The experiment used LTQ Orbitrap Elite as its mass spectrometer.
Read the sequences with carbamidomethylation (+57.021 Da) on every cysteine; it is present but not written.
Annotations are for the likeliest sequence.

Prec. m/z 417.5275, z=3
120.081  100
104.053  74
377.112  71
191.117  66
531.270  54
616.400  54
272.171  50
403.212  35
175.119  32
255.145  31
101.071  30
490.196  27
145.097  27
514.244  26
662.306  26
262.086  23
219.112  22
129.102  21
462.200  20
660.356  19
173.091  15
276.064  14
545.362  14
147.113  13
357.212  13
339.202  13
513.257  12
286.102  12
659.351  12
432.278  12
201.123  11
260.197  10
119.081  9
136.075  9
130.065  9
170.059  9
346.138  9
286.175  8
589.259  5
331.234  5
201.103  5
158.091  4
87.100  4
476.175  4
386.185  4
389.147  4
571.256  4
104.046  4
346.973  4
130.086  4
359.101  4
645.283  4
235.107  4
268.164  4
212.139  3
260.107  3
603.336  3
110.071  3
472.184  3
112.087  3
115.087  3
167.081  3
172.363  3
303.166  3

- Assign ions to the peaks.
  101.071  imm Q
104.053  imm M
112.087  imm R-NH3
158.091  y1-NH3
175.119  y1
255.145  y2-NH3
260.107  internal MQ
262.086  b2
272.171  y2
276.064  internal CD
359.101  b3-H2O
377.112  b3
386.185  y3-NH3
389.147  internal CDI
403.212  y3
462.200  a4
472.184  b4-H2O
490.196  b4
513.257  y4-H2O
514.244  y4-NH3
531.270  y4
571.256  b5-H2O
589.259  b5
645.283  y5-NH3
662.306  y5

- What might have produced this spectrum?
  TCDIVMQMPR - firm

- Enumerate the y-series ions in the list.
  y1, y2, y3, y4 and y5.

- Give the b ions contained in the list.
  b2, b3, b4 and b5.

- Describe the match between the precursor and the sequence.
  The expected m/z is 417.5279, making the error -0.8 ppm.

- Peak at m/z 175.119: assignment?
  Ion: y1. m/z: 175.119. Corresponds to the last residue (R), charge 1+.